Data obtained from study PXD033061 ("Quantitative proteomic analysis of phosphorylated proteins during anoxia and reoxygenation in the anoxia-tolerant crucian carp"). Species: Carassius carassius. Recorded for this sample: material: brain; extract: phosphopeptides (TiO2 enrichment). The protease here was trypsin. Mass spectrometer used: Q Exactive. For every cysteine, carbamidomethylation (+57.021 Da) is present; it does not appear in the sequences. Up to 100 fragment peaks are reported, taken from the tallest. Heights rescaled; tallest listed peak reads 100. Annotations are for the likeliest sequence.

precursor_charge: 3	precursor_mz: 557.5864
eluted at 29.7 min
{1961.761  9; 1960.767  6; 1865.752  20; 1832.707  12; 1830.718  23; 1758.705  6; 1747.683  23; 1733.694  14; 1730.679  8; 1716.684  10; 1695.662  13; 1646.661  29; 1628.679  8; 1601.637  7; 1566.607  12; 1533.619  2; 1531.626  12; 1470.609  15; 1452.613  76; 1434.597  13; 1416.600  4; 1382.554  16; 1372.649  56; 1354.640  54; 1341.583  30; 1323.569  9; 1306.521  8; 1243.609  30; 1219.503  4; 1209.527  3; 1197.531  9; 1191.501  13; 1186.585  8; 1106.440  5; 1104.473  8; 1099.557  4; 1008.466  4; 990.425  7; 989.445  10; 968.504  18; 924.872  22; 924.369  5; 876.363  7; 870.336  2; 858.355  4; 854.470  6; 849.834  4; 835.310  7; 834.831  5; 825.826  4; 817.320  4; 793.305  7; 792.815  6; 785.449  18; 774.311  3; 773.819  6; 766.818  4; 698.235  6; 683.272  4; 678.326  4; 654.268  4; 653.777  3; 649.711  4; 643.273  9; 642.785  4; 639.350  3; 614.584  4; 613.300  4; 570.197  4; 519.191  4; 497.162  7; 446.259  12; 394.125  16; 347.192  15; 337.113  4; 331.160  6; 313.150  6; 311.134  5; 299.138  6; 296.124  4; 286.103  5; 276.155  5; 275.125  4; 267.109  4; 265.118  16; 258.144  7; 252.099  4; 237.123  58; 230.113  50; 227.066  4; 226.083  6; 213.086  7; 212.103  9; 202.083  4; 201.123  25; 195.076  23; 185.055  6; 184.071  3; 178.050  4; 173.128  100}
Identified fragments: 276.16: y2 | 347.19: y3 | 446.26: y4 | 785.45: y7 | 1197.53: y10 | 642.79: y11^2 | 1341.58: y12 | 201.12: b2 | 258.14: y2-H2O | 854.47: y8-H3PO4 | 1099.56: y10-H3PO4 | 1186.59: y11-H3PO4 | 1243.61: y12-H3PO4 | 1323.57: y12-H2O | 1372.65: y13-H3PO4 | 1452.61: y13-H2O | 653.78: b12-H2O^2 | 654.27: b12-NH3^2 | 173.13: a2
Suggested sequence: SLEGSMNS[Phospho]PNKVAEK [99%]
Precursor mass error: -0.5 ppm
Explained intensity: 35%
Bond coverage: 8 of 14
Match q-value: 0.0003
Protein: Ran-specific GTPase-activating protein (LOC113075824, A0A6P6N5E0)
Residues: 165-179
Observed mass: 1669.737 Da